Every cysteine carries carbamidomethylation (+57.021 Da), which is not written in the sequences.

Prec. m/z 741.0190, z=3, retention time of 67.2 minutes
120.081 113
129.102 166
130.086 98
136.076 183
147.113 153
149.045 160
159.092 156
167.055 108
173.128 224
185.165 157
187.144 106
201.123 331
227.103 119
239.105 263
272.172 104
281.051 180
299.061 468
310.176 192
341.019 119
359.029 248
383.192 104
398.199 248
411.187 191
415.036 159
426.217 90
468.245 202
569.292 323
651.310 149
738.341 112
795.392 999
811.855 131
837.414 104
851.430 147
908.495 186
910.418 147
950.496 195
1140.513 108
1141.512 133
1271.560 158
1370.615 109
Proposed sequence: ISVEGLHDVMTEDPETGTYK
Confidence: near certain
Chemical formula: C95H149N23O36S
Monoisotopic mass: 2220.0256 Da
Precursor mass error: +4.3 ppm
Backbone bonds with an ion: 11 of 19
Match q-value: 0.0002
Taxon: Homo sapiens
Peptide ends: one end was not made by the enzyme
Ion assignments: {"129.102": "y1-H2O", "130.086": "y1-NH3", "136.076": "immonium Y", "147.113": "y1", "173.128": "a2", "201.123": "b2", "227.103": "internal PE", "310.176": "y2", "398.199": "y7^2", "426.217": "b8^2", "468.245": "y4", "569.292": "y5", "795.392": "y7", "811.855": "y14^2", "851.430": "b8", "910.418": "y8", "950.496": "b9", "1140.513": "y10", "1141.512": "y10 iso1", "1271.560": "y11", "1370.615": "y12"}

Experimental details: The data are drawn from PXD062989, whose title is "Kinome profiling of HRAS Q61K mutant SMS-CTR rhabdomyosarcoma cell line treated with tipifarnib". Taxon: Homo sapiens. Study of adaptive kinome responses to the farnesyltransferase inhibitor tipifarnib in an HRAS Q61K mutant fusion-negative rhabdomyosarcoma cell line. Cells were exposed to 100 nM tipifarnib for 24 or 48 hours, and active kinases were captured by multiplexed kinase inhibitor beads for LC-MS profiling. Digestion enzyme: trypsin. Note that the data were acquired on Q Exactive HF with HCD fragmentation.